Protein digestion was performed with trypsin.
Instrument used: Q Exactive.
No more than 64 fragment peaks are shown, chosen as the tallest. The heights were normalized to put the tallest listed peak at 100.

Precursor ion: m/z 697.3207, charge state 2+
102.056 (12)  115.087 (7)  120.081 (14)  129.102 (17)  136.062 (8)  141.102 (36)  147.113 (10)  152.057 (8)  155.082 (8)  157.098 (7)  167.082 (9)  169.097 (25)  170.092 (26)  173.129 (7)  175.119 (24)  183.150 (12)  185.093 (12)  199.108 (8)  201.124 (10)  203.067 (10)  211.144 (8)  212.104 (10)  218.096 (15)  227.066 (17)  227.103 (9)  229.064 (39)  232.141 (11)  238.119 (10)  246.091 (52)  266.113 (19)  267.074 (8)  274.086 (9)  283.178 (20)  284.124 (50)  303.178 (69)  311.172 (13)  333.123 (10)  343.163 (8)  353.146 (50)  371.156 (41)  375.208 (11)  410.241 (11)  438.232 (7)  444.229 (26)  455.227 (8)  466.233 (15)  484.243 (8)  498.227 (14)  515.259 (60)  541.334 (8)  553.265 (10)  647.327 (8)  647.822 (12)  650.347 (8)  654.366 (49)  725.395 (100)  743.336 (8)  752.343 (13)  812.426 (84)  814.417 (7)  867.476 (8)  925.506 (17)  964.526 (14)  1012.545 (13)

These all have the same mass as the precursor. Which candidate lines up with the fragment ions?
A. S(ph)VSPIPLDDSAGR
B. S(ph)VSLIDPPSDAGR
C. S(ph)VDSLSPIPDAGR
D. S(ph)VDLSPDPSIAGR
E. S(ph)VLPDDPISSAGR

(C)
Count of matched b and y ions: 4 for A, 4 for B, 9 for C, 6 for D and 4 for E.

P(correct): 0.99
Interpreted peaks:
175.12: y1
232.14: y2
303.18: y3
515.26: y5
725.40: y7
812.43: y8
925.51: y9
1012.55: y10
267.07: b2
498.23: y5-NH3
169.10: b2-H3PO4
284.12: b3-H3PO4
371.16: b4-H3PO4
484.24: b5-H3PO4
157.10: internal SP-CO
167.08: internal SP-H2O
173.13: internal SL-CO
183.15: internal PI-CO
185.09: internal SP
201.12: internal SL
203.07: internal DS
211.14: internal PI